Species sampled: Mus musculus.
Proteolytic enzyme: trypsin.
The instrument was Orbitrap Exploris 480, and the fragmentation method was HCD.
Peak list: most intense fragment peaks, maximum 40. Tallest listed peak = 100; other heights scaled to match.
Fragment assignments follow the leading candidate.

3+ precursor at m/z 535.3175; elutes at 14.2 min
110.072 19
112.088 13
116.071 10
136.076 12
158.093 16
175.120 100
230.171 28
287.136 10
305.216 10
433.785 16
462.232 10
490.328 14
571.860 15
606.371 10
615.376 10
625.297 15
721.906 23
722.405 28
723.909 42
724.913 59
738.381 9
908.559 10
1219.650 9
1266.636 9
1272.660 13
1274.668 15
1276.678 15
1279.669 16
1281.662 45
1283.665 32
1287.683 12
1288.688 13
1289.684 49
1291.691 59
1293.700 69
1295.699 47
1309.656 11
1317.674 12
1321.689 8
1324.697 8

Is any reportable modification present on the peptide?
Yes, the peptide has a TMTpro tag on the N-terminus and a TMTpro tag on K2.

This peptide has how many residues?
Number of residues: 8.

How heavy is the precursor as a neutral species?
Multiplying (m/z − 1.00728) by 3 gives a neutral mass of 1602.931 Da.

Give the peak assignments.
| m/z | ion |
|---|---|
| 175.120 | y(1) |
| 462.232 | y(4) |
| 625.297 | y(5) |
| 738.381 | y(6) |
| 433.785 | b(2)(2+) |
| 490.328 | b(3)(2+) |
| 571.860 | b(4)(2+) |
| 615.376 | b(5)(2+) |
| 158.093 | y(1)-17 |
| 287.136 | y(2)-17 |
| 606.371 | b(5)-18(2+) |
| 112.088 | Imm-R-17 |
| 136.076 | Imm-Y |
| 305.216 | intact tag |

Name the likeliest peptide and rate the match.
[TMTpro]-EK[TMTpro]IYSAER - firm

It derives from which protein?
Thioredoxin reductase 1, cytoplasmic (Txnrd1, Q9JMH6), residues 263 to 270.

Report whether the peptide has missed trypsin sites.
Uncut after K2; total 1.

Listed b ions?
b2, b3, b4 and b5.

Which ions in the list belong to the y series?
y1, y4, y5 and y6.